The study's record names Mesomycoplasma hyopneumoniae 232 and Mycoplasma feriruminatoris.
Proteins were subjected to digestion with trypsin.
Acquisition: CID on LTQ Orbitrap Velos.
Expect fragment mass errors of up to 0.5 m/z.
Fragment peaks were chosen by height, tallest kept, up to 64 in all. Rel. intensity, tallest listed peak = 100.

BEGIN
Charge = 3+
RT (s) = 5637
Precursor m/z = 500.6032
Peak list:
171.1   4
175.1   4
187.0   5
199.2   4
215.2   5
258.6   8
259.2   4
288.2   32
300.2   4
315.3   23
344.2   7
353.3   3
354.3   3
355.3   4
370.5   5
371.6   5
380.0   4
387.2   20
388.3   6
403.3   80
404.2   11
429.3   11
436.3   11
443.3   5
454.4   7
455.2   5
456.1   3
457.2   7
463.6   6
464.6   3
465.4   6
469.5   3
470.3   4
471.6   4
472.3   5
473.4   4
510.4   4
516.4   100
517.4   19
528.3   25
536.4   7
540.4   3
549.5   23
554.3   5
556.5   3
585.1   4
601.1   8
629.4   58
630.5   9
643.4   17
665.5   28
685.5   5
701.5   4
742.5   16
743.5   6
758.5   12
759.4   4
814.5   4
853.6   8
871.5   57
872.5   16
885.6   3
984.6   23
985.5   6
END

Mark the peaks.
288.2 → y_2
403.3 → y_3
516.4 → y_4
629.4 → y_5
315.3 → y_5++
758.5 → y_6
536.4 → y_9++
601.1 → y_10++
665.5 → y_11++
300.2 → b_3
528.3 → b_5
643.4 → b_6
742.5 → b_7
871.5 → b_8
436.3 → b_8++
984.6 → b_9
549.5 → b_10++
429.3 → b_4 or y_7++
404.2 → y_3 M+1
517.4 → y_4 M+1
630.5 → y_5 M+1
743.5 → b_7 M+1
759.4 → y_6 M+1
872.5 → b_8 M+1
985.5 → b_9 M+1

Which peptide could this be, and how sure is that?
{"GLEEVDVELIDLR": "very strong"}

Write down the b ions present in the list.
b3, b5, b6, b7, b8, b9 and b10.

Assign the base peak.
Assignment for m/z 516.4: y_4, i.e. the last 4 residues (IDLR), charge 1+.

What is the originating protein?
Pyruvate dehydrogenase (Lipoamide) e1-beta chain (pdhB, Q601D8, Mesomycoplasma hyopneumoniae), residues 234 to 246.